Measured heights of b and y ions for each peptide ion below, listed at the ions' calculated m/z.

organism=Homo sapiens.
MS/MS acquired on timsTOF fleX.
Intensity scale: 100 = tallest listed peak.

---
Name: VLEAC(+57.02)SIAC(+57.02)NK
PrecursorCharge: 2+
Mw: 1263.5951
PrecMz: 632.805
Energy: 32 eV
masses: [692.340, 852.370, 923.407, 1052.450, 1165.534]
heights: [25, 57, 68, 100, 27]
ion: ["y(6)", "y(7)", "y(8)", "y(9)", "y(10)"]

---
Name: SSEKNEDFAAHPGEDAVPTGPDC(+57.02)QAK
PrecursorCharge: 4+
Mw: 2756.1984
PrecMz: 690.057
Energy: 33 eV
masses: [675.294, 843.356, 876.388, 892.890, 937.390, 973.441]
heights: [76, 100, 19, 81, 35, 78]
ion: ["b(6)", "b(16)^2", "y(8)", "b(17)^2", "b(8)", "y(9)"]

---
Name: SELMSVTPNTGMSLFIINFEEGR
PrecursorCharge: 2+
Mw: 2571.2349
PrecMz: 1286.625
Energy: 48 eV
masses: [751.337, 864.421, 977.505, 1060.498, 1117.519, 1124.573]
heights: [41, 100, 17, 84, 92, 17]
ion: ["y(6)", "y(7)", "y(8)", "b(10)", "b(11)", "y(9)"]

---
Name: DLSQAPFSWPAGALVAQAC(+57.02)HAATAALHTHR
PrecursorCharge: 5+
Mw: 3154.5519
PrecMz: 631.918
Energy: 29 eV
masses: [808.397, 857.931, 906.490, 914.473, 977.528, 978.503, 1014.021, 1032.479, 1048.565, 1062.548]
heights: [7, 15, 7, 100, 20, 32, 32, 8, 16, 39]
ion: ["y(15)^2", "y(16)^2", "y(8)", "y(17)^2", "y(9)", "y(19)^2", "y(20)^2", "b(9)", "y(10)", "y(21)^2"]

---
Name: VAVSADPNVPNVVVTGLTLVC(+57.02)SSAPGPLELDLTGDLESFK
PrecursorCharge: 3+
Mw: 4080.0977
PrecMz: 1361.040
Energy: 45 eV
masses: [795.388, 817.420, 853.441, 865.946, 896.436, 901.465, 944.981, 988.497, 1009.520, 1118.046, 1124.547, 1163.605, 1237.631, 1361.742, 1462.790]
heights: [13, 77, 43, 43, 14, 94, 90, 51, 65, 81, 40, 62, 100, 32, 55]
ion: ["y(7)", "y(15)^2", "b(9)", "y(16)^2", "y(8)", "y(17)^2", "y(18)^2", "y(19)^2", "y(9)", "y(21)^2", "y(10)", "b(12)", "y(11)", "b(14)", "b(15)"]

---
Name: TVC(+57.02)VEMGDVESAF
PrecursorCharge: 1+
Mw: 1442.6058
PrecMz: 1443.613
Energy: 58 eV
masses: [720.305, 855.355, 892.354, 984.398, 991.422, 1083.466, 1120.465, 1278.534]
heights: [15, 19, 26, 23, 100, 26, 13, 26]
ion: ["b(6)", "y(8)", "b(8)", "y(9)", "b(9)", "y(10)", "b(10)", "b(12)"]

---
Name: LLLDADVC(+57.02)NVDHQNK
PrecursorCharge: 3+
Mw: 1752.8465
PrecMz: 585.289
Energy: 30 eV
masses: [683.327, 740.369, 740.419, 764.346, 820.888, 854.411, 1014.442, 1113.511, 1113.561, 1228.588]
heights: [40, 82, 67, 26, 100, 13, 54, 70, 29, 46]
ion: ["b(12)^2", "y(6)", "b(7)", "y(13)^2", "y(14)^2", "y(7)", "y(8)", "y(9)", "b(10)", "b(11)"]